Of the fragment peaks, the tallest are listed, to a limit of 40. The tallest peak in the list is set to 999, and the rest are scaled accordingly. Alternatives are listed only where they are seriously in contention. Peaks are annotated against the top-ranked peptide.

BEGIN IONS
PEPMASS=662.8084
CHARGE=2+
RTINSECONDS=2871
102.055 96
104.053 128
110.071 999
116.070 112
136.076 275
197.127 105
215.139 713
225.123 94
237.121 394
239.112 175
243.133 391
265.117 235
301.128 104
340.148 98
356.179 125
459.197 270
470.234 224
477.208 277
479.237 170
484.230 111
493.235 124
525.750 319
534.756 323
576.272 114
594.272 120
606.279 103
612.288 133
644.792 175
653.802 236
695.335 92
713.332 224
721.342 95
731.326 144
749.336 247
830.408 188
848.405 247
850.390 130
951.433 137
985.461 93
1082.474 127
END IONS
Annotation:
340.148: y3
477.208: y4
576.272: y5
713.332: y6
850.390: y7
951.433: y8
1082.474: y9
243.133: b2
612.288: b5
749.336: b6
848.405: b7
985.461: b8
493.235: b8++
459.197: y4-H2O
225.123: b2-H2O
594.272: b5-H2O
731.326: b6-H2O
484.230: b8-H2O++
534.756: b9-H2O++
102.055: a1
215.139: a2
721.342: a6
653.802: p-H2O++
237.121: int(TY-CO)
239.112: int(TH)
265.117: int(TY)
104.053: immonium M
110.071: immonium H
136.076: immonium Y
Putative peptide: ELMTHHVHTYG
Est. probability: 99%
Runners-up: -
Mods: none
Molecular formula: C58H85N17O17S
Calculated monoisotopic mass: 1323.6030 Da
Error: -0.6 ppm
Share of listed intensity explained: 80%
Order not fixed by the main ion series: E1-L2, T9-G11

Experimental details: Sample origin: Homo sapiens. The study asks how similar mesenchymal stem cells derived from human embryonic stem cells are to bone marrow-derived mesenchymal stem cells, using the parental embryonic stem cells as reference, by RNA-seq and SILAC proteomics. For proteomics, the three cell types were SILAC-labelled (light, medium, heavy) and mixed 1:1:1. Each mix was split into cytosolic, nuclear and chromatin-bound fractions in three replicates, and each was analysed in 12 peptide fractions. The sample: material: cultured cells; method: SILAC triplex (light, medium, heavy), Q Exactive HCD DDA; mixed cell types: embryonic stem cells, embryonic stem cell-derived MSC, bone marrow-derived MSC; extract: chromatin-bound protein fraction; fraction: 7. Fragmentation: HCD.